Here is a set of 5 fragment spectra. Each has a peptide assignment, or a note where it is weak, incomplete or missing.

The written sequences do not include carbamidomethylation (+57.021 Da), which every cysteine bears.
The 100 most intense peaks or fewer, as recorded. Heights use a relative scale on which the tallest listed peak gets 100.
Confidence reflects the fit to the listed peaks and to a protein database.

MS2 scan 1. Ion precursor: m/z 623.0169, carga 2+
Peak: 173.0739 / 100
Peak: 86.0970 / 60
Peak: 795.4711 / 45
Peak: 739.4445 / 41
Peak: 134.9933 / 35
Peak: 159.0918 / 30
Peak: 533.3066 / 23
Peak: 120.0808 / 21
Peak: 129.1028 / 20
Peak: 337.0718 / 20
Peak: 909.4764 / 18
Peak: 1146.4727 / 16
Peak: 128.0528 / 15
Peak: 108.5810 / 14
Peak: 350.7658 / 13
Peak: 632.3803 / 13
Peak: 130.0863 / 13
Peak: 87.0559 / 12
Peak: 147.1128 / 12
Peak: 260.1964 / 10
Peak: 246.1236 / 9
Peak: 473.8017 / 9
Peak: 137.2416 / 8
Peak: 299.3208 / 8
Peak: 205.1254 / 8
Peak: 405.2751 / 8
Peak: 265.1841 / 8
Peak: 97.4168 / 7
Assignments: no ion series assigned
Call: no reliable match

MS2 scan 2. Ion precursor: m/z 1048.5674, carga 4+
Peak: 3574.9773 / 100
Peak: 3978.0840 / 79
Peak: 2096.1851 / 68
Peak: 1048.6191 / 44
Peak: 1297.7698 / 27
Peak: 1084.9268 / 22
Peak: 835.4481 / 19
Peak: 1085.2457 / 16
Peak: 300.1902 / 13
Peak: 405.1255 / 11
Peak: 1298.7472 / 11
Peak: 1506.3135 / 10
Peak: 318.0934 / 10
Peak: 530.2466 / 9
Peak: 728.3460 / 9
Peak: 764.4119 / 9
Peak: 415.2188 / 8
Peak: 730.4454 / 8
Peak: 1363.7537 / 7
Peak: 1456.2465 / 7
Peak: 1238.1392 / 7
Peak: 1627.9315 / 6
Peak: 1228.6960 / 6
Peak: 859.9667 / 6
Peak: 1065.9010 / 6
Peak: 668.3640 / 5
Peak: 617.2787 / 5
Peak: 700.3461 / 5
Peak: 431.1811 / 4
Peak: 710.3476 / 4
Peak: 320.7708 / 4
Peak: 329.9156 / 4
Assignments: no ion series assigned
Call: no peptide assigned

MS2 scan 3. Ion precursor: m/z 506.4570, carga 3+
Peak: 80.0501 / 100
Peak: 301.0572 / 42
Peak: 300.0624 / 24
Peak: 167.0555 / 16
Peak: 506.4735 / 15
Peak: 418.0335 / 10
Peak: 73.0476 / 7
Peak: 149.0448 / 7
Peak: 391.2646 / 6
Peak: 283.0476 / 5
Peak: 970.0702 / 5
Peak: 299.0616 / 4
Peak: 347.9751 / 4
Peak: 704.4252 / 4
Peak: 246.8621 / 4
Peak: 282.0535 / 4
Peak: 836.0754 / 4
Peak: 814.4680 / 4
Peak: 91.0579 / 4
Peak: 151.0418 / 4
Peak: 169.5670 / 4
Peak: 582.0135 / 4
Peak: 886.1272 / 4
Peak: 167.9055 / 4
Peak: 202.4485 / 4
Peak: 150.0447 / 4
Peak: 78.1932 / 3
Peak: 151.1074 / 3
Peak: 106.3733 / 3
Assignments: no ion series assigned
Call: no peptide assigned

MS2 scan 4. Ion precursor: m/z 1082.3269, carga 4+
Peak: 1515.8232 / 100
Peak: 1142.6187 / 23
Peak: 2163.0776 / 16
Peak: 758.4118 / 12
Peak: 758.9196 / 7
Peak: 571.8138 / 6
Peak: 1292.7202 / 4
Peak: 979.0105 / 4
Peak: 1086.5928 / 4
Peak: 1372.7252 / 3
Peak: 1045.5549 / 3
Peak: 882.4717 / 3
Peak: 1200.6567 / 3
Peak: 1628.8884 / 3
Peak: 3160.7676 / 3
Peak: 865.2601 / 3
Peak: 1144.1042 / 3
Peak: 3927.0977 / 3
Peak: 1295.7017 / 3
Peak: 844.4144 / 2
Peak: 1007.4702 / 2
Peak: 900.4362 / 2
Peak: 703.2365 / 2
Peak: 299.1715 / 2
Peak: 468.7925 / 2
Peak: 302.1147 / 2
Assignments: {"1045.5549": "y8", "1142.6187": "y9 +P", "571.8138": "y9(2+)", "1515.8232": "y12 +PYI", "758.4118": "y12(2+)", "1628.8884": "y13 +I", "979.0105": "y16(2+) +DNV", "900.4362": "y7-NH3", "844.4144": "b8-H2O", "758.9196": "y12(2+) iso1"}
Call: VIMTSMQALSGAGRSPGVIALDITDNVIPYIPKEEEKVQR
Match probability: 0.60

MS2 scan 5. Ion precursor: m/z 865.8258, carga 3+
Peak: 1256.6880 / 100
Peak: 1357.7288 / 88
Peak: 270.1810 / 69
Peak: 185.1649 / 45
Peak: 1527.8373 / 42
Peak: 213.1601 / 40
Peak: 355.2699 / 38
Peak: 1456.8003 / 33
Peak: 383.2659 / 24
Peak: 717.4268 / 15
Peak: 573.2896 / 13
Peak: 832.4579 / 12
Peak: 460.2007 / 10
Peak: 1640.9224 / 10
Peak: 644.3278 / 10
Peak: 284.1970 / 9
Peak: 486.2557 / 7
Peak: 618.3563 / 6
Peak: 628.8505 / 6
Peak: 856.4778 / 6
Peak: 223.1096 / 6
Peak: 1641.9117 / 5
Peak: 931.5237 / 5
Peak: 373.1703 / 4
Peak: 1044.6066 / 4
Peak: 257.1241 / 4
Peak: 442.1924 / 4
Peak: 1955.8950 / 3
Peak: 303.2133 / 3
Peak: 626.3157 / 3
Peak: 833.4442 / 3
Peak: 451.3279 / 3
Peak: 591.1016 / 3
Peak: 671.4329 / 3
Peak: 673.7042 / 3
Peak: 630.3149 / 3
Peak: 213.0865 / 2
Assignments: no ion series assigned
Call: none found

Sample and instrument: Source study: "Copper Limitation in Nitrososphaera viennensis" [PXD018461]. The sample derives from Nitrososphaera viennensis EN76. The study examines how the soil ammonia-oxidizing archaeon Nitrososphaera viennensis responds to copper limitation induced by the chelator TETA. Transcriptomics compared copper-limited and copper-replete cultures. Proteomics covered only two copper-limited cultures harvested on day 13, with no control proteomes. The digest was prepared with trypsin. MS/MS acquired on Q Exactive Plus. Where isotope peaks gave a fragment's charge, it was converted to its singly charged m/z.